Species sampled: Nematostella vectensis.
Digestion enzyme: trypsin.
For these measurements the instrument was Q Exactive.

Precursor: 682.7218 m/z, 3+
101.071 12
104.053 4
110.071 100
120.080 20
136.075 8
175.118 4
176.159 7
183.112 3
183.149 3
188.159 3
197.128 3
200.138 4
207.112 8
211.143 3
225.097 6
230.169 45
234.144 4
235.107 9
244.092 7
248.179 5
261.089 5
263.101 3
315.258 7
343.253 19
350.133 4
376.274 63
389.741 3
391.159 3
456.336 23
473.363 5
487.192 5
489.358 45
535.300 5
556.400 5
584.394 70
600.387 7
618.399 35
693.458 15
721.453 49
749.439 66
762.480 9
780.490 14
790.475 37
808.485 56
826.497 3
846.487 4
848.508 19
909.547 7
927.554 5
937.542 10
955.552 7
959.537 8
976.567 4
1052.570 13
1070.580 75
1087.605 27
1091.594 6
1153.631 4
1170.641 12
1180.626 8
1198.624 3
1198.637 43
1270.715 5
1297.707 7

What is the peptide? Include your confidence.
[TMT6plex]-IIQHSFDQVMEIK[TMT6plex] - 99%

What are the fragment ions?
imm H at 110.071; b7 at 1070.580; b3 at 584.394; y4 at 749.439; y1 at 376.274; b5 at 808.485; b4 at 721.453; whole tag at 230.169; y2 at 489.358; b8 at 1198.637; b5-H2O at 790.475; y3 at 618.399; b2 at 456.336; imm F at 120.080; y5 at 848.508; b1 at 343.253; a4 at 693.458; a5 at 780.490; b7-H2O at 1052.570; imm Q at 101.071; a8 at 1170.641; b6-H2O at 937.542; int(SF) at 235.107; y6-NH3 at 959.537; b8-H2O at 1180.626; int(SF-CO) at 207.112; a1 at 315.258; y3-H2O at 600.387; int(DQ) at 244.092; b9 at 1297.707; b6 at 955.552; int(HS) at 225.097; y7 at 1091.594; int(ME) at 261.089; a6 at 927.554; a3 at 556.400; int(HSFD) at 487.192; y6 at 976.567; int(SFD) at 350.133; imm M at 104.053; int(FD) at 263.101; int(FDQ) at 391.159

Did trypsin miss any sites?
No site was missed.

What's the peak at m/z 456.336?
Peak at m/z 456.336, assigned b2: the first 2 residues (II), charge 1+.